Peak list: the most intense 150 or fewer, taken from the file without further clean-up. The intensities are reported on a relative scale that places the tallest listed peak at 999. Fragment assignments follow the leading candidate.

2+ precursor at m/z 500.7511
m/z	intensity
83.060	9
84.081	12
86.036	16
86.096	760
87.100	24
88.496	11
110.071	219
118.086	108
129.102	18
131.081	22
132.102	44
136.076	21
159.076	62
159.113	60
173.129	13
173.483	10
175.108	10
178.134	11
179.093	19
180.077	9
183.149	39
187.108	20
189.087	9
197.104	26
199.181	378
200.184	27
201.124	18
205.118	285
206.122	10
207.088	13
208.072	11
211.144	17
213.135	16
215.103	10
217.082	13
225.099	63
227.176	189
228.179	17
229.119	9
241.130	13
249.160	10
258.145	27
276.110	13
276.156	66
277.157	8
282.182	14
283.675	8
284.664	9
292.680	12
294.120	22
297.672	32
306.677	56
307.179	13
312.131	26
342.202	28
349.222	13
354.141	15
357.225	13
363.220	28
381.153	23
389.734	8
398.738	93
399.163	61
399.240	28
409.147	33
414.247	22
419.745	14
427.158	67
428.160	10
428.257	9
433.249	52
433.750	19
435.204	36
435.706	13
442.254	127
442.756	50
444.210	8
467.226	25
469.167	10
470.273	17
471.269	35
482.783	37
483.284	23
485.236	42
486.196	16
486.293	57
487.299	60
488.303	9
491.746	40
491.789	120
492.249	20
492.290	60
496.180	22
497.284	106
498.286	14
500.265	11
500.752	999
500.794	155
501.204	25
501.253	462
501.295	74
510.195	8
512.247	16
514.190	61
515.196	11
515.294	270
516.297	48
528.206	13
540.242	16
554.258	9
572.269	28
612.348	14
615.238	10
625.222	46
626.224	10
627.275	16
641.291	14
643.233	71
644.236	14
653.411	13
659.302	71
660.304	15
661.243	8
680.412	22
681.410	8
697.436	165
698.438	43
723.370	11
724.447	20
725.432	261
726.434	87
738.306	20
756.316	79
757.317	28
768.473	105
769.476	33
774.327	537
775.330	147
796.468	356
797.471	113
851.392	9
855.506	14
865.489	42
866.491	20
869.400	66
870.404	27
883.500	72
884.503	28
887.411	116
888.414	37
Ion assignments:
immonium L/I 86.10
immonium L/I isotope 87.10
immonium H 110.07
y1 132.10
int. SE-CO 189.09
int. SH-CO 197.10
a2 199.18
a2 isotope 200.18
int. LD-CO 201.12
int. SH-H2O 207.09
int. SE 217.08
int. SH 225.10
b2 227.18
b2 isotope 228.18
int. LD 229.12
int. SSH-H2O 294.12
int. SSH 312.13
b3 342.20
int. HSE 354.14
int. SSHS 399.16
int. DSSH 427.16
int. DSSH isotope 428.16
b8 2+ 435.20
b8 2+ isotope 435.71
y8 2+ 444.21
y4-H2O 467.23
y4 485.24
precursor-H2O 2+ 491.75
precursor-H2O 2+ isotope 492.25
precursor 2+ 500.75
precursor 2+ isotope 501.25
y5-H2O 554.26
y5 572.27
y6-H2O 641.29
y6 659.30
y6 isotope 660.30
y7-H2O 756.32
y7-H2O isotope 757.32
y7 774.33
y7 isotope 775.33
b8-H2O 851.39
b8 869.40
b8 isotope 870.40
y8 887.41
y8 isotope 888.41
Sequence: LLDSSHSEL
Assignment confidence: very high
Next best: none
Modifications: none
Chemical formula: C42H69N11O17
Precursor mass error: +0.4 ppm
Backbone bonds with an ion: 6 of 8
Taxon: Homo sapiens
Neutral mass: 999.488 Da
Order not fixed by the main ion series: H6-E8

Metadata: The sample material stems from Homo sapiens. Sample details: run type: fraction series; strain: SK-N-MC expressing HLA-A*02:01; material: cells; health: Ewing sarcoma; treatment: interferon gamma; dose: 100 IU/mL; time: 24 h; extract: HLA class I peptides (bb7.2 immunoprecipitation); fraction: 5. No protease digestion was performed before the peptides were measured. Spectra were acquired by HCD fragmentation; the instrument was Orbitrap Fusion.